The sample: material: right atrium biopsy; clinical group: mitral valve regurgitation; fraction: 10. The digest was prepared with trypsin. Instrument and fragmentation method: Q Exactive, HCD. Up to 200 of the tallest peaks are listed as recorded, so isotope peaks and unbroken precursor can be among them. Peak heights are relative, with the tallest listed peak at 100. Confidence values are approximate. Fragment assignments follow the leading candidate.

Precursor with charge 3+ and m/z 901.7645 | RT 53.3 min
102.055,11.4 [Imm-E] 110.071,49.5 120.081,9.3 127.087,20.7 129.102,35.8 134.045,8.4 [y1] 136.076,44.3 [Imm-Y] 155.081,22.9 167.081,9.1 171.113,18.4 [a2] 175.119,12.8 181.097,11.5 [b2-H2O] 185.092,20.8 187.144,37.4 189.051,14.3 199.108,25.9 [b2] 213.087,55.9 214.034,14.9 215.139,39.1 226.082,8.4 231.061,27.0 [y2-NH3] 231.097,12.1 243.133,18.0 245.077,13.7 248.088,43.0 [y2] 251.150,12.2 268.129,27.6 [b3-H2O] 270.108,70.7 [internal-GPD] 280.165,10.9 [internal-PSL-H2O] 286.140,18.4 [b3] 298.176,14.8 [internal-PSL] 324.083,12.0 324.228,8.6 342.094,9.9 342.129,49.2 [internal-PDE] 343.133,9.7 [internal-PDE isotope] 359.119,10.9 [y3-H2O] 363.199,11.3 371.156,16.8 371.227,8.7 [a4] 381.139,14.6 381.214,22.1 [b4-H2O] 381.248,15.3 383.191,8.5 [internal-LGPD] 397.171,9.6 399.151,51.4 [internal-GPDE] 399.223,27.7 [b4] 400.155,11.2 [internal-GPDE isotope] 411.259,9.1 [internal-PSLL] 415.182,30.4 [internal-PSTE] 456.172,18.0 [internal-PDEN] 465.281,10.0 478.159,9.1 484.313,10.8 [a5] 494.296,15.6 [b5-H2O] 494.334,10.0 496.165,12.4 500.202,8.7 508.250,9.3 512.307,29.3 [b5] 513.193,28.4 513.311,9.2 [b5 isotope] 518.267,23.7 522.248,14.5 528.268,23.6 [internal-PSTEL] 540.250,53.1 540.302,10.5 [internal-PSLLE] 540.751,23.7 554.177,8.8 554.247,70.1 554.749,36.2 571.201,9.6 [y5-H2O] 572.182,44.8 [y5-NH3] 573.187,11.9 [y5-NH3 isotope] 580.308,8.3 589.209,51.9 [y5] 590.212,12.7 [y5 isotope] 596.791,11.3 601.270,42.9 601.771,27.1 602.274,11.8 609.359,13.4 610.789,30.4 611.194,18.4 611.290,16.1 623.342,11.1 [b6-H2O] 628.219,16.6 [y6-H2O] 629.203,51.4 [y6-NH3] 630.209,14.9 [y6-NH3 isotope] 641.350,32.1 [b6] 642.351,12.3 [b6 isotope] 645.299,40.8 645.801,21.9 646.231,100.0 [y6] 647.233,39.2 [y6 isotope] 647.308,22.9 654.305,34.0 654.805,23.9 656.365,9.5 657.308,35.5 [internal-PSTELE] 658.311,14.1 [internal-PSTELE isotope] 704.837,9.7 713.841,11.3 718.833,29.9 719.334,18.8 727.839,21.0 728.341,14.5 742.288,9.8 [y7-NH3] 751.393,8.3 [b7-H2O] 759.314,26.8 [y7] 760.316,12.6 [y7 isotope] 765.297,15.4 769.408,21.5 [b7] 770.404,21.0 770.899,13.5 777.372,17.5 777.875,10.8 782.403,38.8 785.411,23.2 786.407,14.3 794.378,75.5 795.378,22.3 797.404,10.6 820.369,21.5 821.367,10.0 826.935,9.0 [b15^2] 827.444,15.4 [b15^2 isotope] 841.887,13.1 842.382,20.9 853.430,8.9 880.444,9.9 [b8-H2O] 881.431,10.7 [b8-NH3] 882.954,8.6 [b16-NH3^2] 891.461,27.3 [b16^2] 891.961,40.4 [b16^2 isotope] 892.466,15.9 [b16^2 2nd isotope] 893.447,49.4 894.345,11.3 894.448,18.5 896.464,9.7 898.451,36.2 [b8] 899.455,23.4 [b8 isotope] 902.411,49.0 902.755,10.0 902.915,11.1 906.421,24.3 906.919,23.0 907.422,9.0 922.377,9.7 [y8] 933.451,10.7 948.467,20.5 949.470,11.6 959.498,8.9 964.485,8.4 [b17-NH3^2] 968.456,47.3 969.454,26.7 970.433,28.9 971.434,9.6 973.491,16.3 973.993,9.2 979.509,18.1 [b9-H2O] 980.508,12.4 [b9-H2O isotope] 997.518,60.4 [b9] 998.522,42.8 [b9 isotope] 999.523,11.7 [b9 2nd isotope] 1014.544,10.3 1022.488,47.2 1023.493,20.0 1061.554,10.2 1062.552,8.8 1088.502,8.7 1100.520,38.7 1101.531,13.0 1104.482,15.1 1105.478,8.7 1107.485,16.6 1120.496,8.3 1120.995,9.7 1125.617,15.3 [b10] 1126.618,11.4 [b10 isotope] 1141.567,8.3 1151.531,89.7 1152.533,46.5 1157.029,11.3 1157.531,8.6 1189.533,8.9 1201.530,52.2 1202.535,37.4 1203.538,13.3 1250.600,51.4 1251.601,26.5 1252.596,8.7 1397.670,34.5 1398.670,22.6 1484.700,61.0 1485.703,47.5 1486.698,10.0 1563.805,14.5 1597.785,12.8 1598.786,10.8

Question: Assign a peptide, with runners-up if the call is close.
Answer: {"TPSLLEQEVKPSTELEYLGPDEND": "near certain, 99%"}